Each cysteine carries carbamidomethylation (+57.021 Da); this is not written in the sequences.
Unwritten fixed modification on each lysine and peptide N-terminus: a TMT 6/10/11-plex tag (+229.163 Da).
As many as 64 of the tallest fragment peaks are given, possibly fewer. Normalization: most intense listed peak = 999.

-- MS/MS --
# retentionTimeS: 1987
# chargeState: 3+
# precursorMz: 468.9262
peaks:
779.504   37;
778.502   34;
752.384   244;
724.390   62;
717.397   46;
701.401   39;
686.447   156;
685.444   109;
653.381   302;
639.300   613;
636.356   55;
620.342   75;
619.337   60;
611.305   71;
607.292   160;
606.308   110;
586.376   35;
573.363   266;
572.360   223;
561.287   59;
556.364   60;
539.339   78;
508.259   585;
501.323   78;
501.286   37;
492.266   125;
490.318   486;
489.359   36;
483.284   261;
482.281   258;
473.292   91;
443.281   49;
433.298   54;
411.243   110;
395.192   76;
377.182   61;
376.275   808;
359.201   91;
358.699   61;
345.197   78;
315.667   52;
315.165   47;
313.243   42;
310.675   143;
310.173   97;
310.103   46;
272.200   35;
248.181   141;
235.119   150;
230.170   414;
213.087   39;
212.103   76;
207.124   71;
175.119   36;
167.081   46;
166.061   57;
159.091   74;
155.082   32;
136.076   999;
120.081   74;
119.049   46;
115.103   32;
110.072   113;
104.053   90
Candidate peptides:
1) YDMIYNK (almost certain, 98%)
Chemical formula: C59[13C]8H103N11[15N]2O17S | Error: +3.1 ppm | Intensity explained: 52% | Source protein: Amino acid ABC transporter substrate-binding protein (DQK91_19230, A0A6P1ZBH2) | Species: Oceanidesulfovibrio marinus | Precursor neutral mass: 1403.757 Da
Peak identities:
* 104.05 = imm. M
* 136.08 = imm. Y
* 230.17 = cleaved tag
* 376.28 = y1
* 473.29 = y2-NH3
* 490.32 = y2
* 508.26 = b2
* 611.31 = a3
* 636.36 = y3-NH3
* 639.30 = b3
* 653.38 = y3
* 724.39 = a4
* 752.38 = b4

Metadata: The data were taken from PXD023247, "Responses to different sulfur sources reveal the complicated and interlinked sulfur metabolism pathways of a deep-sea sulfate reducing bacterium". The specimen is from Oceanidesulfovibrio marinus. Sample conditions: run type: fraction series; strain: CS1; material: cells. Protease for the digest: trypsin. MS/MS on Q Exactive Plus, fragmentation by HCD.